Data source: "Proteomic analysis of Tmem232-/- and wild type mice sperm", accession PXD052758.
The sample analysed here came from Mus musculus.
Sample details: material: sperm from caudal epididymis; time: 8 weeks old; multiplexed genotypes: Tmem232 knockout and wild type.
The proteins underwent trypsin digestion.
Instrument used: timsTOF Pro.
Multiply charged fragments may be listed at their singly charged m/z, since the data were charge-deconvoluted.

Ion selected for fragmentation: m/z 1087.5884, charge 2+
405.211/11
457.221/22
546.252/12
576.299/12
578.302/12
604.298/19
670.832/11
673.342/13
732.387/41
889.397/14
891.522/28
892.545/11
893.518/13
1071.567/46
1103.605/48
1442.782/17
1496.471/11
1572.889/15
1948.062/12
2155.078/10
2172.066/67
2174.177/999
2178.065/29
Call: LDVEFKPLEPN(deam)GILLFSGGK [fairly high]
Theoretical neutral mass: 2173.1671 Da; Matched intensity: 17%; Backbone bonds with an ion: 6 of 19; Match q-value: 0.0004; Protein match: Basement membrane-specific heparan sulfate proteoglycan core protein (Hspg2, Q05793); Taxon: Mus musculus; Measured neutral mass: 2173.162 Da; Stretches of unproven order: L1-E4, P7-E9, P10-N11, I13-K20
Identified fragments: 457.221 b4; 576.299 b10-NH3++; 604.298 b5; 670.832 b12++; 732.387 b6; 891.522 y9; 1071.567 b9; 1103.605 y11; 1442.782 y14